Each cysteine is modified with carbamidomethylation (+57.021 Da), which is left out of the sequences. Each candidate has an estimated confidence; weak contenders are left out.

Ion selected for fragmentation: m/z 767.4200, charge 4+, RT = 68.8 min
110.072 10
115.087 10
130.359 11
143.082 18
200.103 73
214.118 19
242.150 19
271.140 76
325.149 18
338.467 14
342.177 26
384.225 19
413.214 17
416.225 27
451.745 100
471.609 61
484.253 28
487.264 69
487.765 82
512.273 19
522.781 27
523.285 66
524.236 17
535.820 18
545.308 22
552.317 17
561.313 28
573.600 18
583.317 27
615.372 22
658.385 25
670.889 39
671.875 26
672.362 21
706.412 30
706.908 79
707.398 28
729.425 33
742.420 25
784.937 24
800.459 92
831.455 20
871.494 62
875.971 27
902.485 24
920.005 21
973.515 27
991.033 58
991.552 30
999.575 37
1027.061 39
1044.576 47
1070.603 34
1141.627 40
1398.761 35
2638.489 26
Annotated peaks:
m/z 545.308: y4
m/z 658.385: y5
m/z 729.425: y6
m/z 800.459: y7
m/z 871.494: y8
m/z 999.575: y9
m/z 1070.603: y10
m/z 1141.627: y11
m/z 561.313: b6
m/z 831.455: b9
m/z 416.225: b9(2+)
m/z 902.485: b10
m/z 451.745: b10(2+)
m/z 973.515: b11
m/z 487.264: b11(2+)
m/z 1044.576: b12
m/z 522.781: b12(2+)
m/z 671.875: b15(2+)
m/z 214.118: internal AAA
m/z 242.150: internal VAA
m/z 271.140: internal AAQ
m/z 342.177: internal AAQA
m/z 110.072: imm H
m/z 487.765: b11(2+)+i
m/z 523.285: b12(2+)+i
Suggested sequence: AGHPVVAAQAAAVQAAAAQAAVAAQAAALEQLR isolated at M+1 (fairly confident, 90%)
Molecular formula: C132H221N43O41
Monoisotopic mass: 3064.6530 Da
Species: Homo sapiens
Neutral mass: 3065.651 Da (M+1 peak)

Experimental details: Sample origin: Homo sapiens. Acquired with HCD fragmentation.